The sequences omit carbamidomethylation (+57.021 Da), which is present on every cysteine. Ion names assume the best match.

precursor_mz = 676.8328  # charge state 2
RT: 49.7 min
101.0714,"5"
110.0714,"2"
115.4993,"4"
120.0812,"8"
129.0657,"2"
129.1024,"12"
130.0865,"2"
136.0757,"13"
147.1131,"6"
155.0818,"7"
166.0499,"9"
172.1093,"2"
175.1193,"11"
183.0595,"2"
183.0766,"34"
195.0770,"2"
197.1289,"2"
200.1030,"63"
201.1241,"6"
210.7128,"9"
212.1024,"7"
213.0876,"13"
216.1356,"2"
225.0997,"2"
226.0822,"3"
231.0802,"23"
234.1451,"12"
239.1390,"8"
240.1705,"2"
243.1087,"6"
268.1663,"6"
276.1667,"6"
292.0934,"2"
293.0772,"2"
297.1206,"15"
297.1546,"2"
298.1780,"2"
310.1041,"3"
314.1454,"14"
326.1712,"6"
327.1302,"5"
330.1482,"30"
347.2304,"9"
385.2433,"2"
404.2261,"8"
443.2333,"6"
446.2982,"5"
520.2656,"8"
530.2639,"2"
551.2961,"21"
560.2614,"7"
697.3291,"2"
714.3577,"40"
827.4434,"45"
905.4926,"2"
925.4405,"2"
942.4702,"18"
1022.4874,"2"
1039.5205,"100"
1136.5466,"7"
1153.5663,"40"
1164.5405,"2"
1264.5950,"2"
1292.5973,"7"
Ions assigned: [(175.12, "y1"), (276.17, "y2"), (404.23, "y3"), (551.30, "y4"), (714.36, "y5"), (827.44, "y6"), (942.47, "y7"), (1039.52, "y8"), (520.27, "y8^2"), (1153.57, "y9"), (200.10, "b2"), (314.15, "b3"), (697.33, "y5-17"), (925.44, "y7-17"), (1022.49, "y8-17"), (1136.55, "y9-17"), (1264.60, "y10-17"), (183.08, "b2-17"), (297.12, "b3-17"), (172.11, "a2"), (212.10, "NP internal"), (213.09, "PD internal"), (243.11, "QN internal"), (326.17, "PDI internal"), (327.13, "NPD internal"), (101.07, "immonium Q"), (120.08, "immonium F"), (136.08, "immonium Y")]
Shortlist: {"AQNPDIYFQTR": 0.99}
Modifications: none | Chemical formula: C60H89N17O19 | Calculated monoisotopic mass: 1351.6521 Da | Mass error: -0.8 ppm | Bonds covered: 9 of 10 | Protein match: Pyruvate:ferredoxin oxidoreductase (pfo, Q183B6) | Position in protein: 219-229 | Precursor neutral mass: 1351.651 Da

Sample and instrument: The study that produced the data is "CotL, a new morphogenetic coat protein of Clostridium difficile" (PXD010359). Biological source: Clostridioides difficile 630. Conditions of this sample: strain: 630; material: spores; extract: total spore proteins, urea 8 M. The protease here was trypsin. Fragmentation by HCD; spectra measured on Q Exactive HF.